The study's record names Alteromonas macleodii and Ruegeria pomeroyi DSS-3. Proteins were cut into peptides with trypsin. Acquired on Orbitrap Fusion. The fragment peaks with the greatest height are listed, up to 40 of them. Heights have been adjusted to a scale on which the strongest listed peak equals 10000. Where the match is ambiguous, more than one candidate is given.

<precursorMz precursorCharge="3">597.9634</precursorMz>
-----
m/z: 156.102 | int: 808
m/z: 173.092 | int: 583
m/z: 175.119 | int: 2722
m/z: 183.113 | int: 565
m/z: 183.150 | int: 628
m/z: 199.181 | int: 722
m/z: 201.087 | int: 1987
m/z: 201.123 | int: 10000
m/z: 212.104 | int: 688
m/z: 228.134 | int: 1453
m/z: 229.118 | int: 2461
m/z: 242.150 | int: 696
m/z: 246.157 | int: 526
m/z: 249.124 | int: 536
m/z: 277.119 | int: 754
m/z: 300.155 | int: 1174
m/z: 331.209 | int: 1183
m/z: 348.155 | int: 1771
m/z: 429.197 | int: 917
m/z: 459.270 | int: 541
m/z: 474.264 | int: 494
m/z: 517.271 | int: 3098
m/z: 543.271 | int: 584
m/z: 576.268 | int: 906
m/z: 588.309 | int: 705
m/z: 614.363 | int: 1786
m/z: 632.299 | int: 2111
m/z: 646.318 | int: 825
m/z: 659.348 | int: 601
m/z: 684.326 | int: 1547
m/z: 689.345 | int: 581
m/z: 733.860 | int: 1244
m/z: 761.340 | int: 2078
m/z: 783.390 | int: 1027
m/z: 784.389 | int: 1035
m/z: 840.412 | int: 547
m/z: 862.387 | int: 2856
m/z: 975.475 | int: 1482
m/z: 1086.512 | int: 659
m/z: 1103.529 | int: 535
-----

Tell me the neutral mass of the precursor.
With 1.00728 as the proton mass, (m/z − 1.00728) × 3 = 1790.868 Da.

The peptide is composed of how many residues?
16 residues.

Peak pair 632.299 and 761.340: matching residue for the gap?
Gap of 129.041 observed, consistent with residue mass 129.043 for glutamate (E).

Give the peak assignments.
201.12 = a2; 517.27 = y5; 862.39 = y8; 175.12 = y1; 229.12 = b2; 632.30 = y6; 761.34 = y7; 201.09 = internal AE; 348.16 = internal AEF; 975.48 = y9; 331.21 = y3; 300.16 = b3; 429.20 = b4; 576.27 = b5; 277.12 = internal EF; 242.15 = internal LQ; 1086.51 = y10-NH3; 173.09 = internal AE-CO; 689.35 = b6; 249.12 = internal EF-CO; 1103.53 = y10

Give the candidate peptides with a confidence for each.
  DIAEFLQLTEDGEGVR (0.99)

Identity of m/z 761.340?
That peak, m/z 761.340, is y7: the last 7 residues (EDGEGVR), charge 1+.

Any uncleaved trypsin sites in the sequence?
No.

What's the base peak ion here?
m/z 201.123 is identified as a2, representing the first 2 residues (DI), charge 1+, minus CO.

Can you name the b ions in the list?
b2, b3, b4, b5 and b6.